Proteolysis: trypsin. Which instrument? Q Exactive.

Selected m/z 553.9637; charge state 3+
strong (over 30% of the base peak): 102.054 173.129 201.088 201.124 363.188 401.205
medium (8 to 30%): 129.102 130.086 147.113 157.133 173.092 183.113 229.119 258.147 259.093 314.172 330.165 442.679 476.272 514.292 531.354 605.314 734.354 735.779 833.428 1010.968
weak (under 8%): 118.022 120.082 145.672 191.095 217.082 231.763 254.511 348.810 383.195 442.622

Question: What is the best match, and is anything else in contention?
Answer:
  SLEAILAEVEELSEK	0.99

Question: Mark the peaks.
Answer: 173.129 a2, 201.124 b2, 102.054 imm E, 401.205 b4, 363.188 y3, 201.088 EA internal, 147.113 y1, 259.093 EE internal, 734.354 y6, 476.272 y4, 129.102 y1-H2O, 314.172 LEA internal, 330.165 b3, 833.428 y7, 183.113 b2-H2O, 605.314 y5, 258.147 y2-H2O, 173.092 y3-H2O^2, 514.292 b5, 229.119 EV internal, 130.086 y1-NH3, 383.195 b4-H2O, 217.082 SE internal

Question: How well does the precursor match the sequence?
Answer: Compared with the calculated m/z (553.9611), the error amounts to +4.7 ppm.

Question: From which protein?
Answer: tRNA-2-methylthio-N(6)-dimethylallyladenosine synthase (miaB, A0A0B7GV77, Treponema phagedenis), residues 182 to 196.

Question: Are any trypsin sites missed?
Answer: There are none.